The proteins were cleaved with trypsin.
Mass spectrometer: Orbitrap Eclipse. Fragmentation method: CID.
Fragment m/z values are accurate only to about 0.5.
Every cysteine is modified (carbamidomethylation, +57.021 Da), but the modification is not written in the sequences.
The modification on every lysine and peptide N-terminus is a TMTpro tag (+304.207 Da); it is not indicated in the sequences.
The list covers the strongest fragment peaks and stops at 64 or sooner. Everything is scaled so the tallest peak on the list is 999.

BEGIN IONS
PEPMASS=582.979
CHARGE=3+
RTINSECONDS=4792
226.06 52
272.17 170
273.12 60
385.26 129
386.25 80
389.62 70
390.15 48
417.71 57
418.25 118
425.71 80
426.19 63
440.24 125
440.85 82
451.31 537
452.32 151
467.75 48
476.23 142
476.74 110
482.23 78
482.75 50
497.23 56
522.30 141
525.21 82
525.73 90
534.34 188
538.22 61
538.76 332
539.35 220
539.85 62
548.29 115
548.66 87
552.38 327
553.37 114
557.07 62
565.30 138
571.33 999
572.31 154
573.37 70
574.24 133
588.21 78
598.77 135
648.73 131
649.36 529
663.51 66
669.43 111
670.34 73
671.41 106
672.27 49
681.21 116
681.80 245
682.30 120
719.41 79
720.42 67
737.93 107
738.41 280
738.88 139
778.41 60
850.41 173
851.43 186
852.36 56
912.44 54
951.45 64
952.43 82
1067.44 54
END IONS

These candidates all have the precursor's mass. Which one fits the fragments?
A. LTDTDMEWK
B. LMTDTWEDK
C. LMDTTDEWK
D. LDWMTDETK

D; LDWMTDETK. b and y ions that find a matching peak: 5 for A, 4 for B, 4 for C and 8 for D.

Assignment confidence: very high
Ion assignments:
mz,ion
451.31,y1
552.38,y2
850.41,b4
452.32,y1 13C
476.23,b5(2+)
598.77,b7(2+) or y7-H2O(2+)
648.73,b8(2+)
440.24,y5-H2O(2+)
418.25,b1
553.37,y2 13C
425.71,b4(2+)
719.41,b3
951.45,b5
778.41,y4-H2O
226.06,y1(2+)